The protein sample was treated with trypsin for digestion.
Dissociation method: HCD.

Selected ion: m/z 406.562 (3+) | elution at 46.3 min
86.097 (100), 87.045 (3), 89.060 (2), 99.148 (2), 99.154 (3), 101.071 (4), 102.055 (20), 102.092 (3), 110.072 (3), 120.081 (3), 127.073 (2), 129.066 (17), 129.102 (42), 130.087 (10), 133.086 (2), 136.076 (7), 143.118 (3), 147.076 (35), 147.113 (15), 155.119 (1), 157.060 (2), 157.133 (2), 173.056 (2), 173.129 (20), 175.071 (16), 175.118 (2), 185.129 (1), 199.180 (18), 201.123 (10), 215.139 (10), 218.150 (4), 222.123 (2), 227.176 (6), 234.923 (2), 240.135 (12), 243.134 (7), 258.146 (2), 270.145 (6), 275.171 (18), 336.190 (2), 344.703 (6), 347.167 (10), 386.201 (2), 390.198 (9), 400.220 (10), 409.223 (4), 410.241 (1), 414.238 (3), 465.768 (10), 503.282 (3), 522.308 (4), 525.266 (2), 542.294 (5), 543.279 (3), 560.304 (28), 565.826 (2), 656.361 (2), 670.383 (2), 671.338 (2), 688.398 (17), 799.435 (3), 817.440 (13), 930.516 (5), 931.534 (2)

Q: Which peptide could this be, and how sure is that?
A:
* SSLLEKGLDGAK (0.99)

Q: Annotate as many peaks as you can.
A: 86.097 (immonium L/I) | 101.071 (internal GA-CO) | 102.055 (immonium E) | 129.066 (internal GA) | 129.102 (y1-H2O) | 130.087 (y1-NH3) | 147.076 (a2) | 147.113 (y1) | 157.060 (b2-H2O) | 173.056 (internal DG) | 175.071 (b2) | 199.180 (internal LL-CO) | 201.123 (y2-NH3) | 215.139 (internal LE-CO) | 218.150 (y2) | 227.176 (internal LL) | 243.134 (internal LE) | 258.146 (y3-NH3) | 270.145 (b3-H2O) | 275.171 (y3) | 336.190 (y7-NH3 2+) | 344.703 (y7 2+) | 390.198 (y4) | 400.220 (y8-H2O 2+) | 409.223 (y8 2+) | 414.238 (internal KGLD) | 465.768 (y9 2+) | 503.282 (y5) | 522.308 (y10 2+) | 542.294 (y6-H2O) | 543.279 (y6-NH3) | 560.304 (y6) | 565.826 (y11 2+) | 670.383 (y7-H2O) | 688.398 (y7) | 799.435 (y8-H2O) | 817.440 (y8)